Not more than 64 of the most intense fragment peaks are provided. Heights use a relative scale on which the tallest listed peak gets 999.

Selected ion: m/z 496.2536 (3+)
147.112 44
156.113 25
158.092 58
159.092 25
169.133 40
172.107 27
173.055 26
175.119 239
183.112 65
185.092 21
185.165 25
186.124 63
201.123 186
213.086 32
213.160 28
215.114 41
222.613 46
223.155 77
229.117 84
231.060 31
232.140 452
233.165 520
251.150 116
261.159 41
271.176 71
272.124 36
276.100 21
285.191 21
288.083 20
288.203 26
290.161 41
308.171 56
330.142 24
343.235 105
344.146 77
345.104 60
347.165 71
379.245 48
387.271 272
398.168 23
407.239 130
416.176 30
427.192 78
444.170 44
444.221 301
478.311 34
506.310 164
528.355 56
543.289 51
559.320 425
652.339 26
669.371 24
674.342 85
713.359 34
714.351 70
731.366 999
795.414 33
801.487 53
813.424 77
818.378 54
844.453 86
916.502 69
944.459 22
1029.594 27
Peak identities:
- y1 +R, 175.119
- y2 +G, 232.140
- y3 +D, 347.165
- y4 +P, 444.221
- y4(2+), 222.613
- y5 +V, 543.289
- y8 +SGM, 818.378
- b2 +HL, 251.150
- b3 +G, 308.171
- b4 +V, 407.239
- b5 +V, 506.310
- b6 +Y, 669.371
- b8 +SG, 813.424
- b9 +M, 944.459
- y1-NH3, 158.092
- y2-NH3, 215.114
- y3-NH3, 330.142
- y4-NH3, 427.192
- b3-H2O, 290.161
- b8-H2O, 795.414
- a2, 223.155
- a4, 379.245
- a5, 478.311
- internal SGM, 276.100
Potential peptides: {"HLGVVYSGMVPDGR": "high"}
PTMs: none | Precursor mass error: -0.6 ppm | Cleavages seen: 11 of 13 | From protein: Proteasome subunit alpha type (MMYC01_202932, A0A175WB08) | Protein positions: 73-86 | Protein's organism: Madurella mycetomatis | Order taken from the database: H1-L2, S7-G8
Likely co-fragmented peptide: FIGDGDVIR, charge 2, m/z 496.26; its peaks: b2 261.159, y2 288.203, y3 387.271, y5 559.320, y6 674.342, y7 731.366, y8 844.453

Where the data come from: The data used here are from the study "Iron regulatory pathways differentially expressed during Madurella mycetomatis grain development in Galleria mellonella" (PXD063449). Taxonomy: Madurella mycetomatis. Experimental condition: strain: MM55; material: mycelia; treatment: iron limitation; time: 7 days; medium: iron-deplete yeast nitrogen base with glucose and glutamine, pH 6.5; extract: SDS lysate, FASP tryptic digest. Enzymatic digestion was performed using trypsin. Which instrument and fragmentation? Q Exactive and HCD.